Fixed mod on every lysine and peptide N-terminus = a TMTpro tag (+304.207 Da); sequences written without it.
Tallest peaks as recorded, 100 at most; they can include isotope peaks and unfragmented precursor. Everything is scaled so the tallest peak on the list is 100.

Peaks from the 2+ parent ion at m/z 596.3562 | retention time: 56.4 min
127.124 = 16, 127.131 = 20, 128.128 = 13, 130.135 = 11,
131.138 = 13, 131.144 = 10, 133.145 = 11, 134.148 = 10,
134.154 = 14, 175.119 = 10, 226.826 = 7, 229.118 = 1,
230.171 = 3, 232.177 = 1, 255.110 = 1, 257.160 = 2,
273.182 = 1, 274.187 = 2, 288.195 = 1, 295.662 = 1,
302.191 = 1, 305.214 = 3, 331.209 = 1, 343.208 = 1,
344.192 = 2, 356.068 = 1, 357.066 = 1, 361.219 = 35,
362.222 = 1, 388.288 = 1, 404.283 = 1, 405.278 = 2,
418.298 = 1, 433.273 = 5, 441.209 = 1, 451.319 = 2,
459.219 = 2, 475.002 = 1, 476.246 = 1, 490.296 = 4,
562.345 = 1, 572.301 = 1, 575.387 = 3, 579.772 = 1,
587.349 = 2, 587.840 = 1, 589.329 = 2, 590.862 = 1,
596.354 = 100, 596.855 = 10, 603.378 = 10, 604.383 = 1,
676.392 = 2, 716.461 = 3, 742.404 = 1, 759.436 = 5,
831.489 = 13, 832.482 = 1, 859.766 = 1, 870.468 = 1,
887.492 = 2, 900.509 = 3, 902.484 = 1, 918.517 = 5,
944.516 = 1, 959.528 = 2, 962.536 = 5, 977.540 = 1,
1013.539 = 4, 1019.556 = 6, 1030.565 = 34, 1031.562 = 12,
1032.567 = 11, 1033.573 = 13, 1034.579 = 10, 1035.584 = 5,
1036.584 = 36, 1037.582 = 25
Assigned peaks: 175.119 -> y1, 274.187 -> y2, 361.219 -> y3, 476.246 -> y4, 589.329 -> y5, 759.436 -> y7, 433.273 -> b1, 490.296 -> b2, 603.378 -> b3, 716.461 -> b4, 831.489 -> b5, 918.517 -> b6, 257.160 -> y2-NH3, 343.208 -> y3-H2O, 344.192 -> y3-NH3, 459.219 -> y4-NH3, 572.301 -> y5-NH3, 742.404 -> y7-NH3, 900.509 -> b6-H2O, 405.278 -> a1, 575.387 -> a3, 587.349 -> precursor-H2O(2+), 587.840 -> precursor-NH3(2+), 596.354 -> precursor(2+), 229.118 -> internal-LD, 305.214 -> whole tag, 127.124 -> reporter, 127.131 -> reporter, 128.128 -> reporter, 130.135 -> reporter, 131.138 -> reporter, 131.144 -> reporter, 133.145 -> reporter, 134.148 -> reporter, 134.154 -> reporter, 362.222 -> y3 iso1, 596.855 -> precursor(2+) iso1, 604.383 -> b3 iso1
Possible peptides:
  QGILDSVR	fairly high
  QGIIDSVR	very low
I/L variants: identical fragment masses.
PTMs: only the fixed ones
Theoretical neutral mass: 1190.6944 Da
Protein: Putative hydrolase (Bd3462, Q6MHS7)
Species: Bdellovibrio bacteriovorus
Order not fixed by the main ion series: none

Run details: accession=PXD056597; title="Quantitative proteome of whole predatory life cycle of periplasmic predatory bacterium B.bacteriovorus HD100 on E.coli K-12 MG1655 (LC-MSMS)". Organism of origin: Bdellovibrio bacteriovorus HD100. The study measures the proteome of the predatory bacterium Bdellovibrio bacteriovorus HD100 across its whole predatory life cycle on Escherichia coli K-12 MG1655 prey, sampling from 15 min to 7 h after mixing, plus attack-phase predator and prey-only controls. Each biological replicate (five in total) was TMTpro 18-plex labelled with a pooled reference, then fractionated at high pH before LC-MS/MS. Recorded for this sample: strain: HD100 and K-12 MG1655; material: cell pellet; genotype: wild type; medium: Ca/HEPES buffer. Enzyme: trypsin. The mass spectrometer used for acquisition was Orbitrap Fusion Lumos.